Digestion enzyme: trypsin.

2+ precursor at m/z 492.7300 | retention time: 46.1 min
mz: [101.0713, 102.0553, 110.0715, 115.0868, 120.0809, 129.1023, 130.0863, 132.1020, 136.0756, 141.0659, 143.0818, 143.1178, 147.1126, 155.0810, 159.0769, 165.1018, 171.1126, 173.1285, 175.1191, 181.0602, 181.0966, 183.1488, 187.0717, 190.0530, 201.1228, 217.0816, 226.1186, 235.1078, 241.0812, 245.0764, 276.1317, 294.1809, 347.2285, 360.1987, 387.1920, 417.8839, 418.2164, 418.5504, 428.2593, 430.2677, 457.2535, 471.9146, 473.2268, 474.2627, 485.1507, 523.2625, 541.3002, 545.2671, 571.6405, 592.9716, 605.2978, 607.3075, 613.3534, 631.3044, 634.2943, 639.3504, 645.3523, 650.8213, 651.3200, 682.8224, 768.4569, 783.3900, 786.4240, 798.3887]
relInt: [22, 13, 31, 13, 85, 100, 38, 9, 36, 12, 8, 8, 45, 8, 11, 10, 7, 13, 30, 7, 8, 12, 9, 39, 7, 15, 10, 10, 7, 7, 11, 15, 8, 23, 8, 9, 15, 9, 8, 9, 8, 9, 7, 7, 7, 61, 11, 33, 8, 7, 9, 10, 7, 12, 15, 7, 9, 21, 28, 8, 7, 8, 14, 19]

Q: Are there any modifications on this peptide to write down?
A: Nope.

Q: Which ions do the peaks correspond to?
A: 120.08 -> Imm-F, 523.26 -> y4, 136.08 -> Imm-Y, 175.12 -> y1, 651.32 -> y5, 360.20 -> y3, 101.07 -> Imm-Q, 798.39 -> y6, 634.29 -> y5-NH3, 159.08 -> a2, 187.07 -> b2

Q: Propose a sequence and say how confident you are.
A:
1. ADFQYGQR (confidence 0.99)

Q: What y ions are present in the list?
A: y1, y3, y4, y5 and y6.